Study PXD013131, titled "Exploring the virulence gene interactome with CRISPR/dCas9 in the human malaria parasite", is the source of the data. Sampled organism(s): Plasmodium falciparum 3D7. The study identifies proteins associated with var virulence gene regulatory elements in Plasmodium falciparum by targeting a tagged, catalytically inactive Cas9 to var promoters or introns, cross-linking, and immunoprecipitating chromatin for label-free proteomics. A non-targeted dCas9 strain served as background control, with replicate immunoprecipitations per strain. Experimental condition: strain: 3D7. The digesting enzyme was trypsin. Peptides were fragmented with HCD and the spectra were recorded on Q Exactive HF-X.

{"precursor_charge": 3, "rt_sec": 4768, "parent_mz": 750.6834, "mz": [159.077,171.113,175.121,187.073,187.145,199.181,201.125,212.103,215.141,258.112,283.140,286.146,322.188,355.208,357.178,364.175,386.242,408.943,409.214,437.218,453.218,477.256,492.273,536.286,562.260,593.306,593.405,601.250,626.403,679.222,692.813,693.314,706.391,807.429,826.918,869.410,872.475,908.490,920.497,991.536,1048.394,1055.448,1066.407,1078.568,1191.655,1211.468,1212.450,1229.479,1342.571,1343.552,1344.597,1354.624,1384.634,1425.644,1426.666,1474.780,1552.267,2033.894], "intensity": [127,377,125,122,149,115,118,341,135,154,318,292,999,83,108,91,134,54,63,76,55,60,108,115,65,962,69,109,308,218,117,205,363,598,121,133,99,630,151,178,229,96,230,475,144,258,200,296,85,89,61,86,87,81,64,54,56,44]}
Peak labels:
mz,ion
175.121,y1
322.188,y2
437.218,y3
536.286,y4
593.306,y5
706.391,y6
807.429,y7
908.490,y8
1066.407,b9
1229.479,b10
1342.571,b11
1048.394,b9-H2O
1211.468,b10-H2O
171.113,IG internal
187.145,IT-CO internal
215.141,IT internal
Ranking:
1. FSDDHFTESYITTIGVDFR, almost certain
Modified residues: none; Calculated mass: 2249.0277 Da; Error: +0.3 ppm; Explained intensity: 50%; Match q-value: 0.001; Observed mass: 2249.028 Da; Residues whose order the peaks leave open: F1-S9